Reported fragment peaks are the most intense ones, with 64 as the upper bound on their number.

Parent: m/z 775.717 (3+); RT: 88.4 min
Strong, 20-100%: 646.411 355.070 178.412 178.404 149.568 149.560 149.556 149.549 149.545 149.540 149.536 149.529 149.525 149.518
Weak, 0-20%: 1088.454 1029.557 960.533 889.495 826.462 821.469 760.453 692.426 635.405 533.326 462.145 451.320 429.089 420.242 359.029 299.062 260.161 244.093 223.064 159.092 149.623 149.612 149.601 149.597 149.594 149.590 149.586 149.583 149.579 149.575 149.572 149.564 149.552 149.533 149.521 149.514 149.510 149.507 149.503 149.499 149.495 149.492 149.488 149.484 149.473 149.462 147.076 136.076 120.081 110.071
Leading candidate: [TMTpro]-DLINEAC[Carbamidomethyl]WDISSSGVNLQ
Probability: 0.90
Runners-up: -
Modifications: a TMTpro tag on the N-terminus and carbamidomethylation on C7; Molecular formula: C93[13C]7H158N24[15N]2O35S; Calculated monoisotopic mass: 2324.1279 Da; Explained intensity: 11%; Cleavages seen: 8 of 17; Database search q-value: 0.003; Species: Homo sapiens; Measured neutral mass: 2324.129 Da; Termini: one end was not made by the enzyme; Order not shown by the fragments: C7-N16
Peak labels: y1 147.076 | immonium W 159.092 | y2 260.161 | b1 420.242 | b2 533.326 | b3 646.411 | b4 760.453 | b5 889.495 | b6 960.533

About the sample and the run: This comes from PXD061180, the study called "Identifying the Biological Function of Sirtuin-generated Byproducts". Biological source: Homo sapiens. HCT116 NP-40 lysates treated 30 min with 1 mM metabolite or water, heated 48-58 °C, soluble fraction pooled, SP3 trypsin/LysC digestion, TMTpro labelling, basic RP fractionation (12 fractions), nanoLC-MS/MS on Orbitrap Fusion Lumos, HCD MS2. Conditions of this sample: strain: HCT116; material: cell lysate; extract: soluble fraction after 48-58 °C heat gradient; multiplexed treatments: water control, O-acetyl-ADP-ribose, ADP-ribose, nicotinamide, NAD, AMP (1 mM each). Proteins were subjected to digestion with trypsin. Instrument and fragmentation method: Orbitrap Fusion Lumos, HCD.